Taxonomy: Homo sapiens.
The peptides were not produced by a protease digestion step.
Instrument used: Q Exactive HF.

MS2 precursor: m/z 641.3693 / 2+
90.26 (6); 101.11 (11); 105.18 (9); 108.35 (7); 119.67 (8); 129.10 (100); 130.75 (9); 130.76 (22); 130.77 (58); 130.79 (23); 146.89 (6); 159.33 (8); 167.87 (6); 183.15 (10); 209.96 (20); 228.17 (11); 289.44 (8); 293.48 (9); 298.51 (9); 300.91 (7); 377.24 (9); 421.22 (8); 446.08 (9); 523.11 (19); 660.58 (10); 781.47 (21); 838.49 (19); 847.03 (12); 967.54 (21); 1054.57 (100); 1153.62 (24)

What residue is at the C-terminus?
Tryptophan, symbol W.

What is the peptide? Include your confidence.
KVSEGPPLRLW - 99%

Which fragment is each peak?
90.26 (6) [unassigned]; 101.11 (11) [a1]; 105.18 (9) [unassigned]; 108.35 (7) [unassigned]; 119.67 (8) [unassigned]; 129.10 (100) [unassigned]; 130.75 (9) [unassigned]; 130.76 (22) [unassigned]; 130.77 (58) [unassigned]; 130.79 (23) [unassigned]; 146.89 (6) [unassigned]; 159.33 (8) [unassigned]; 167.87 (6) [unassigned]; 183.15 (10) [unassigned]; 209.96 (20) [unassigned]; 228.17 (11) [b2]; 289.44 (8) [unassigned]; 293.48 (9) [unassigned]; 298.51 (9) [unassigned]; 300.91 (7) [unassigned]; 377.24 (9) [unassigned]; 421.22 (8) [unassigned]; 446.08 (9) [unassigned]; 523.11 (19) [unassigned]; 660.58 (10) [unassigned]; 781.47 (21) [y6]; 838.49 (19) [y7]; 847.03 (12) [unassigned]; 967.54 (21) [y8]; 1054.57 (100) [y9]; 1153.62 (24) [y10]

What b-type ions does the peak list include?
b2.